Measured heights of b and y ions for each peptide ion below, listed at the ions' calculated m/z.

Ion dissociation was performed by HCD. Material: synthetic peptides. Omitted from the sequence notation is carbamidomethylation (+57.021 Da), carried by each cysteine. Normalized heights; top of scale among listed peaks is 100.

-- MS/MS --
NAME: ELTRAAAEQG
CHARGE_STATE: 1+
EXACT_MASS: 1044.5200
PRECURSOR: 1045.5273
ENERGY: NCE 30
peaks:
    842.44 <100> = b8
    916.48 <70> = y9
    500.28 <54> = b4
    970.50 <32> = b9
    571.32 <14> = b5
    803.40 <14> = y8
    642.36 <13> = b6
    546.25 <11> = y6
    713.39 <11> = b7
    702.35 <9> = y7
    475.21 <8> = y5
    243.13 <6> = b2

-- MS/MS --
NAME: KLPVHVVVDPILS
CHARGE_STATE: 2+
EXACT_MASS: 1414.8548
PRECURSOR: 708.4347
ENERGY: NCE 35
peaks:
    987.60 <100> = b9
    542.83 <91> = b10²⁺
    494.30 <77> = b9²⁺
    219.13 <70> = y2
    1197.74 <40> = b11
    110.07 <37> = imm H
    872.57 <33> = b8
    674.43 <27> = b6
    773.50 <26> = b7
    242.19 <23> = b2
    337.72 <20> = b6²⁺
    575.37 <20> = b5
    1084.65 <20> = b10
    429.27 <16> = y4
    436.79 <14> = b8²⁺
    599.37 <14> = b11²⁺
    387.26 <10> = b7²⁺
    106.05 <7> = y1
    438.31 <4> = b4

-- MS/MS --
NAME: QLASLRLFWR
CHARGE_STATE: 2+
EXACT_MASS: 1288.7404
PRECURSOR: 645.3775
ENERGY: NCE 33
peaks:
    175.12 <100> = y1
    621.35 <34> = y4
    242.15 <32> = b2
    1115.64 <30> = b9
    361.20 <20> = y2
    313.19 <18> = b3
    508.27 <14> = y3
    929.56 <12> = b8
    581.35 <10> = y9²⁺
    669.40 <10> = b6
    445.77 <6> = y6²⁺
    489.29 <6> = y7²⁺
    524.81 <4> = y8²⁺
    782.49 <4> = b7

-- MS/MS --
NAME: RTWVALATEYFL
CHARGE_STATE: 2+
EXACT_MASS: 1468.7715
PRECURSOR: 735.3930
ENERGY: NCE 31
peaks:
    1028.55 <100> = b9
    1191.62 <69> = b10
    279.17 <54> = y2
    798.46 <27> = b7
    727.42 <23> = b6
    614.34 <15> = b5
    899.51 <12> = b8
    399.73 <10> = b7²⁺
    450.26 <9> = b8²⁺
    543.30 <9> = b4
    364.22 <7> = b6²⁺
    132.10 <5> = y1
    1338.68 <5> = b11
    442.23 <4> = y3
    596.31 <3> = b10²⁺
    258.16 <2> = b2
    444.24 <2> = b3
    514.78 <2> = b9²⁺
    571.28 <1> = y4

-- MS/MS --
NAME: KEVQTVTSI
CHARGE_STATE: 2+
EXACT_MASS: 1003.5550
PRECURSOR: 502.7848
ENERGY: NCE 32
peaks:
    219.13 <100> = y2
    132.10 <55> = y1
    586.32 <38> = b5
    685.39 <31> = b6
    320.18 <20> = y3
    786.44 <18> = b7
    485.27 <17> = b4
    258.14 <15> = b2
    357.21 <14> = b3
    393.72 <12> = b7²⁺
    873.47 <12> = b8
    293.66 <6> = b5²⁺
    343.20 <3> = b6²⁺
    243.14 <2> = b4²⁺

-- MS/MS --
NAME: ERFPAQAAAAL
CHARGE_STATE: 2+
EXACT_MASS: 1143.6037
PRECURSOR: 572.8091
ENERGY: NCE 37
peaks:
    400.71 <100> = b7²⁺
    800.40 <68> = b7
    871.44 <62> = b8
    729.37 <60> = b6
    365.19 <58> = b6²⁺
    942.48 <42> = b9
    132.10 <41> = y1
    203.14 <40> = y2
    601.31 <34> = b5
    436.22 <20> = b8²⁺
    1013.52 <15> = b10
    433.22 <9> = b3
    301.16 <8> = b5²⁺
    286.15 <7> = b2
    274.18 <2> = y3
    471.74 <2> = b9²⁺
    530.27 <1> = b4

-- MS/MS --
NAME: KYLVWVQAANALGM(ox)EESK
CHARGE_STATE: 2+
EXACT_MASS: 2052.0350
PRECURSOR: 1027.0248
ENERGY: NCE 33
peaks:
    504.32 <100> = b4
    696.29 <81> = y6
    405.25 <62> = b3
    690.40 <54> = b5
    789.47 <51> = b6
    234.14 <49> = y2
    1264.58 <44> = y12
    1363.65 <40> = y13
    809.37 <39> = y7
    1136.53 <38> = y11
    1549.73 <38> = y14
    1065.49 <33> = y10
    994.45 <31> = y9
    880.41 <28> = y8
    292.17 <26> = b2
    492.23 <26> = y4
    363.19 <18> = y3
    639.27 <17> = y5
    147.11 <15> = y1
    917.52 <14> = b7
    988.56 <14> = b8
    1059.60 <12> = b9
    1648.80 <12> = y15
    1244.68 <11> = b11
    1357.76 <10> = b12
    622.84 <6> = b11²⁺
    1173.64 <6> = b10
    587.32 <4> = b10²⁺
    1761.88 <4> = y16

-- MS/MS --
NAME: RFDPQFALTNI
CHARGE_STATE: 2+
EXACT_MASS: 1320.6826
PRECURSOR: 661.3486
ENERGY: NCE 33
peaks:
    862.42 <100> = b7
    419.20 <94> = b3
    644.32 <80> = b5
    791.38 <56> = b6
    975.50 <45> = b8
    396.20 <37> = b6²⁺
    246.14 <28> = y2
    1076.55 <21> = b9
    431.71 <20> = b7²⁺
    322.66 <13> = b5²⁺
    1190.60 <13> = b10
    347.19 <12> = y3
    538.78 <11> = b9²⁺
    132.10 <6> = y1
    304.18 <3> = b2
    460.28 <2> = y4
    488.26 <2> = b8²⁺

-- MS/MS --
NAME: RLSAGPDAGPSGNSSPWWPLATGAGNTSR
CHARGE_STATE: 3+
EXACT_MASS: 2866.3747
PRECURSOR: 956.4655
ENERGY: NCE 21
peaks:
    1044.54 <100> = y11
    912.43 <63> = b18²⁺
    522.78 <37> = y11²⁺
    757.38 <37> = y14²⁺
    819.39 <22> = b17²⁺
    1354.63 <22> = b15
    615.81 <19> = y12²⁺
    763.37 <19> = y8
    662.32 <15> = y7
    834.41 <15> = y9
    947.49 <15> = y10
    1053.01 <11> = b21²⁺
    1230.62 <11> = y12
    1513.75 <11> = y14
    534.26 <7> = y5
    677.82 <7> = b15²⁺
    697.36 <7> = b7
    768.40 <7> = b8
    960.95 <7> = b19²⁺
    1103.54 <7> = b22²⁺
    1637.77 <7> = b17
    1823.85 <7> = b18
    634.30 <4> = b14²⁺
    726.35 <4> = b16²⁺
    825.42 <4> = b9
    1009.51 <4> = b11
    1017.50 <4> = b20²⁺
    1180.57 <4> = b13

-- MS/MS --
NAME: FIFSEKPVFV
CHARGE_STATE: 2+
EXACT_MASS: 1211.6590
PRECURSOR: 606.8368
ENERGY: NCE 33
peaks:
    952.51 <100> = y8
    261.16 <92> = b2
    461.28 <81> = y4
    265.15 <63> = y2
    805.45 <47> = y7
    589.37 <26> = y5
    118.09 <20> = y1
    948.52 <18> = b8
    718.41 <13> = y6
    408.23 <8> = b3
    752.40 <5> = b6
    849.45 <5> = b7
    1095.59 <5> = b9
    624.30 <4> = b5
    1065.60 <4> = y9
    495.26 <3> = b4
    364.22 <2> = y3

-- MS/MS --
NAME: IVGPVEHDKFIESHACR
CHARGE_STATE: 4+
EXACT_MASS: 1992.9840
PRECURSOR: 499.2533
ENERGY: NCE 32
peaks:
    594.62 <100> = y15³⁺
    575.61 <33> = y14³⁺
    700.33 <25> = y11²⁺
    630.28 <22> = y5
    759.32 <21> = y6
    764.85 <21> = y12²⁺
    406.19 <18> = y3
    213.16 <17> = b2
    315.64 <15> = y5²⁺
    543.25 <15> = y4
    814.39 <13> = y13²⁺
    175.12 <11> = y1
    872.40 <11> = y7
    272.13 <9> = y4²⁺
    510.24 <9> = y8²⁺
    627.64 <9> = y16³⁺
    1019.47 <9> = y8
    574.29 <7> = y9²⁺
    891.42 <7> = y15²⁺
    631.80 <4> = y10²⁺
    335.15 <3> = y2
    383.19 <3> = y9³⁺
    436.71 <3> = y7²⁺
    467.22 <3> = y11³⁺
    726.38 <3> = b13²⁺
    1147.57 <2> = y9

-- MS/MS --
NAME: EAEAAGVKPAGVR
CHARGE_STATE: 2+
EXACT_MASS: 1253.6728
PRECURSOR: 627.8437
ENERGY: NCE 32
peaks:
    783.48 <100> = y8
    499.30 <91> = y5
    627.39 <74> = y6
    854.52 <58> = y9
    463.28 <40> = y10²⁺
    527.80 <35> = y11²⁺
    925.56 <34> = y10
    201.09 <31> = b2
    330.13 <25> = b3
    427.76 <23> = y9²⁺
    726.46 <20> = y7
    563.32 <17> = y12²⁺
    175.12 <13> = y1
    401.17 <13> = b4
    529.23 <13> = b6
    392.25 <12> = y8²⁺
    1054.60 <11> = y11
    472.20 <8> = b5
    314.20 <3> = y6²⁺
    331.21 <3> = y3
    402.25 <3> = y4
    1080.57 <2> = b12